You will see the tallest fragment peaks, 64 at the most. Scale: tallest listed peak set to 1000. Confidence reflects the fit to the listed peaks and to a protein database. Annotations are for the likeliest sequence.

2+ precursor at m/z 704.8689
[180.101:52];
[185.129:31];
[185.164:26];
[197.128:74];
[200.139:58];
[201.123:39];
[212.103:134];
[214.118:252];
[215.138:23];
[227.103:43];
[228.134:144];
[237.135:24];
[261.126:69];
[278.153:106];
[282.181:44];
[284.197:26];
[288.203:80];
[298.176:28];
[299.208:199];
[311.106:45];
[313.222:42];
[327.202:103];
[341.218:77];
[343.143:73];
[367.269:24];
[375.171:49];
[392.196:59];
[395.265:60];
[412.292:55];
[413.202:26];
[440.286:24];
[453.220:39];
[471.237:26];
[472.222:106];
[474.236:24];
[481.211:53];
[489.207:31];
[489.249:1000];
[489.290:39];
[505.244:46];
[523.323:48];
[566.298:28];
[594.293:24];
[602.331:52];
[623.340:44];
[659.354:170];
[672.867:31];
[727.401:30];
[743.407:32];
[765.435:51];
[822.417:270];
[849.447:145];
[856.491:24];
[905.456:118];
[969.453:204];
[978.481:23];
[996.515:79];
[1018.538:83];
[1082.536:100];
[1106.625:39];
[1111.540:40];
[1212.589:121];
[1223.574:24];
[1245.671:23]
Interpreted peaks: int(PN) 212.103, b3+ 214.118, int(GGL) 228.134, y2-NH3+ 261.126, y2+ 278.153, int(GLL) 284.197, a4+ 299.208, int(M[Oxidation]Y) 311.106, b4+ 327.202, int(GGLL) 341.218, int(PNM) 343.143, y3-NH3+ 375.171, y3+ 392.196, a5+ 412.292, b5+ 440.286, y4-H2O+ 471.237, y4-NH3+ 472.222, int(LM[Oxidation]YG) 481.211, y4+ 489.249, b6-CH4SO+ 523.323, y5+ 602.331, y6+ 659.354, p-CH4SO++ 672.867, b8-CH4SO+ 743.407, y7+ 822.417, b9-CH4SO+ 856.491, y8-CH4SO+ 905.456, y8+ 969.453, y9-CH4SO+ 1018.538, y9+ 1082.536, y12-CH4SO+ 1245.671
First choice: VGGLLM[Oxidation]YGIPNMK
Match confidence: 99%
Modified residues: oxidation on M6
Precursor error: -1.5 ppm
Cleavages seen: 9 of 12
From protein: Glutamate synthase, small subunit (gltD-2, Q8KFC5)
Order not fixed by the main ion series: V1-G3, M12-K13

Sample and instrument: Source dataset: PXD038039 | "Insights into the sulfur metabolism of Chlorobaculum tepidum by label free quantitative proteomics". Sample species: Chlorobaculum tepidum TLS. Recorded for this sample: material: whole cell lysate; time: 20 hours post incubation. Digestion of the proteins employed trypsin. Note that fragmentation was by HCD.